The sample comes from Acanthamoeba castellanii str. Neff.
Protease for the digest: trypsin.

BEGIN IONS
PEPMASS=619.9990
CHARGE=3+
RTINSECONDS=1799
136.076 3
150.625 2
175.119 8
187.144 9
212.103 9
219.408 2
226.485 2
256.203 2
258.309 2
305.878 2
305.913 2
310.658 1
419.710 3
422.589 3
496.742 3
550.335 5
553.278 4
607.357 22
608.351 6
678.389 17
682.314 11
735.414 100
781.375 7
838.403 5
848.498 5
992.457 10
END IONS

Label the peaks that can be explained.
m/z 175.119: y1+
m/z 550.335: y4+
m/z 607.357: y5+
m/z 678.389: y6+
m/z 735.414: y7+
m/z 848.498: y8+
m/z 212.103: b2+
m/z 553.278: b6+
m/z 682.314: b7+
m/z 781.375: b8+
m/z 838.403: b9+
m/z 136.076: imm(Y)

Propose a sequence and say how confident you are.
NPGGNIEVGATLGAGYIVR
Est. probability: 0.99
Lower-ranked matches: none

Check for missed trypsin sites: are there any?
No site was missed.

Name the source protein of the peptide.
Carbohydrate binding domain cbm49 protein (ACA1_245650, L8GK98), residues 246 to 264.

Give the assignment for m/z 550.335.
The peak at m/z 550.335 is assigned to y4+, which represents the last 4 residues (YIVR), charge 1+.

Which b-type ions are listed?
b2, b6, b7, b8 and b9.